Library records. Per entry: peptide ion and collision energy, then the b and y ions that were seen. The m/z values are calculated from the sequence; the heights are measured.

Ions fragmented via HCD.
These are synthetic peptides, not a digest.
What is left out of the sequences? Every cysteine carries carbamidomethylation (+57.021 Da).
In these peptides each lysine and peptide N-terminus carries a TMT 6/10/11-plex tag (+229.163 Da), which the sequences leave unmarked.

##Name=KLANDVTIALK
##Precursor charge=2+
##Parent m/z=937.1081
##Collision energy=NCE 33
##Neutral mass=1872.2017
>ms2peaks
376.276 100 = y1
489.360 52 = y2
500.813 14 = b5^2+
550.347 7 = b6^2+
560.397 67 = y3
587.428 60 = b1
600.871 28 = b7^2+
657.413 18 = b8^2+
673.481 20 = y4
692.932 44 = b9^2+
700.512 27 = b2
749.474 11 = b10^2+
771.549 18 = b3
774.529 24 = y5
873.597 57 = y6
885.592 14 = b4
988.624 11 = y7
1000.619 71 = b5
1099.688 16 = b6
1102.667 11 = y8
1173.704 19 = y9
1200.735 18 = b7
1286.788 25 = y10
1313.819 22 = b8
1384.856 29 = b9
1497.940 21 = b10
$$$$

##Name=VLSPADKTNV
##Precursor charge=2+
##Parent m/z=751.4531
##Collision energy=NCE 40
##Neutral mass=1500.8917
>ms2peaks
329.239 100 = b1
442.323 60 = b2
487.279 3 = y7^2+
529.355 51 = b3
585.368 8 = b7^2+
635.892 4 = b8^2+
690.435 53 = y4
692.914 8 = b9^2+
697.445 6 = b5
805.462 13 = y5
812.472 32 = b6
876.499 5 = y6
973.552 36 = y7
1060.584 18 = y8
1173.668 15 = y9
$$$$

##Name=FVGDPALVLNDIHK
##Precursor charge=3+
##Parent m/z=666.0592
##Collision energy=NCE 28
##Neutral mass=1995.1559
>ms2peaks
257.171 43 = y2^2+
313.713 29 = y3^2+
376.276 57 = y1
428.248 29 = y5^2+
484.790 43 = y6^2+
513.335 100 = y2
534.324 14 = y7^2+
626.419 29 = y3
648.355 57 = b4
674.911 43 = y10^2+
741.446 14 = y4
816.445 43 = b6
855.489 29 = y5
929.529 43 = b7
968.573 14 = y6
1028.598 29 = b8
$$$$

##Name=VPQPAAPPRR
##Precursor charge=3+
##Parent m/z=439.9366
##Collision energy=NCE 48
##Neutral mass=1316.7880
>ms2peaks
175.119 35 = y1
214.640 1 = y3^2+
263.166 6 = y4^2+
298.685 2 = y5^2+
329.239 100 = b1
382.730 4 = y7^2+
426.291 5 = b2
428.273 4 = y3
525.326 6 = y4
554.350 32 = b3
596.363 2 = y5
667.400 2 = y6
722.440 2 = b5
764.453 3 = y7
$$$$

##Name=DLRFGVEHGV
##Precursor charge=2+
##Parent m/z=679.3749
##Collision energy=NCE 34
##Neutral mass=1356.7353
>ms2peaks
118.086 4 = y1
175.108 3 = y2
312.167 50 = y3
345.197 100 = b1
409.740 9 = b5^2+
441.209 8 = y4
458.281 17 = b2
459.274 13 = b6^2+
507.280 7 = y9^2+
523.795 74 = b7^2+
592.325 49 = b8^2+
614.382 7 = b3
620.835 36 = b9^2+
761.451 5 = b4
818.472 4 = b5
917.541 5 = b6
1013.553 46 = y9
1046.583 16 = b7
$$$$

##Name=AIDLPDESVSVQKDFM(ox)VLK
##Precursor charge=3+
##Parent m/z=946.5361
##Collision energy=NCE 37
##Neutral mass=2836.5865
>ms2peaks
301.207 35 = b1
376.276 24 = y1
414.291 15 = b2
489.360 13 = y2
529.318 100 = b3
588.428 8 = y3
642.402 28 = b4
739.455 2 = b5
854.482 11 = b6
882.532 2 = y5
978.538 6 = b14^2+
983.525 6 = b7
1052.072 2 = b15^2+
1070.557 4 = b8
1169.625 2 = b9
1256.657 3 = b10
1355.726 1 = b11
$$$$

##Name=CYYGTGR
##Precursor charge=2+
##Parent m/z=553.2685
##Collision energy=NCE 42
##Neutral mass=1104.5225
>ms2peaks
175.119 21 = y1
232.140 4 = y2
333.188 2 = y3
390.201 30 = b1
553.264 100 = b2
716.328 20 = b3
773.349 14 = b4
874.397 4 = b5
$$$$

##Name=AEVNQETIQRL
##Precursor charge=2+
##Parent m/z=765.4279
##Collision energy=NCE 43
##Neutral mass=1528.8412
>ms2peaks
132.102 3 = y1
288.203 13 = y2
301.207 41 = b1
416.262 13 = y3
430.250 100 = b2
529.318 46 = b3
630.393 20 = y5
643.361 48 = b4
699.881 3 = b10^2+
759.436 4 = y6
771.420 27 = b5
887.495 6 = y7
900.462 29 = b6
1001.510 24 = b7
1100.606 10 = y9
1114.594 4 = b8
1229.648 6 = y10
$$$$

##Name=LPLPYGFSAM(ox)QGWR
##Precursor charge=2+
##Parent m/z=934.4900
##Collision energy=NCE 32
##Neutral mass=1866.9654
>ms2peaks
175.119 5 = y1
343.254 100 = b1
418.220 2 = y3
440.307 8 = b2
546.278 3 = y4
553.391 29 = b3
658.298 14 = y11^2+
714.840 1 = y12^2+
763.366 3 = y13^2+
764.351 1 = y6
813.507 4 = b5
851.383 2 = y7
870.529 2 = b6
998.451 1 = y8
1017.597 3 = b7
1055.473 6 = y9
1104.629 2 = b8
1175.666 2 = b9
1218.536 2 = y10
1315.589 17 = y11
1428.673 2 = y12
1525.726 35 = y13
1693.861 1 = b13
$$$$

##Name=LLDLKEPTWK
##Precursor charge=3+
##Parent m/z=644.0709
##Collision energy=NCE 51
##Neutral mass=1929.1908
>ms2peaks
343.254 73 = b1
376.276 44 = y1
456.338 22 = b2
521.357 3 = b5^2+
562.355 21 = y2
571.365 100 = b3
585.879 2 = b6^2+
663.403 9 = y3
684.449 11 = b4
760.456 20 = y4
889.498 2 = y5
$$$$

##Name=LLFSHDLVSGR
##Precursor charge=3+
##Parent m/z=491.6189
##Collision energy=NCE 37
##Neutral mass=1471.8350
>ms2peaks
175.119 19 = y1
232.140 6 = y2
319.172 31 = y3
343.254 42 = b1
392.209 19 = y7^2+
414.252 13 = b5^2+
418.241 49 = y4
435.725 3 = y8^2+
456.338 74 = b2
471.766 81 = b6^2+
509.259 2 = y9^2+
528.308 7 = b7^2+
531.325 83 = y5
565.801 2 = y10^2+
603.407 67 = b3
646.352 100 = y6
690.439 86 = b4
783.411 12 = y7
827.498 2 = b5
870.443 8 = y8
942.525 2 = b6
1017.511 4 = y9
1130.595 1 = y10
$$$$

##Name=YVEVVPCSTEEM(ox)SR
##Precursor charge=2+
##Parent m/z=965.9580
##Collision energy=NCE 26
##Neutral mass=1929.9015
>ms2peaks
175.119 6 = y1
262.151 2 = y2
393.234 28 = b1
409.186 5 = y3
492.302 25 = b2
538.229 6 = y4
556.721 1 = y9^2+
621.345 33 = b3
667.272 1 = y5
720.413 46 = b4
768.319 1 = y6
819.481 100 = b5
855.351 2 = y7
1076.565 3 = b7
1112.435 69 = y9
1163.597 2 = b8
1211.503 19 = y10
1310.572 13 = y11
1393.687 4 = b10
1439.614 12 = y12
1522.730 4 = b11
1538.682 11 = y13
$$$$

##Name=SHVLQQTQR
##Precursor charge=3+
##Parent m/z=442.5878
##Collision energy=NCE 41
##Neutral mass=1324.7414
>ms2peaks
175.119 27 = y1
227.634 16 = b2^2+
277.168 2 = b3^2+
303.178 2 = y2
317.202 36 = b1
404.225 8 = y3
454.261 100 = b2
532.284 13 = y4
553.330 19 = b3
660.342 16 = y5
773.426 10 = y6
$$$$

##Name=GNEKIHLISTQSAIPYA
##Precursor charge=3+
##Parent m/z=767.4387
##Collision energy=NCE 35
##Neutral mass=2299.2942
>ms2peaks
253.118 39 = y2
287.192 2 = b1
350.171 100 = y3
444.271 4 = b4^2+
463.255 2 = y4
500.813 12 = b5^2+
530.277 3 = b3
569.343 74 = b6^2+
625.885 71 = b7^2+
682.427 76 = b8^2+
725.943 22 = b9^2+
776.467 15 = b10^2+
840.496 36 = b11^2+
884.012 40 = b12^2+
887.535 7 = b4
919.530 40 = b13^2+
976.073 11 = b14^2+
1000.619 9 = b5
1137.678 5 = b6
1250.762 2 = b7
$$$$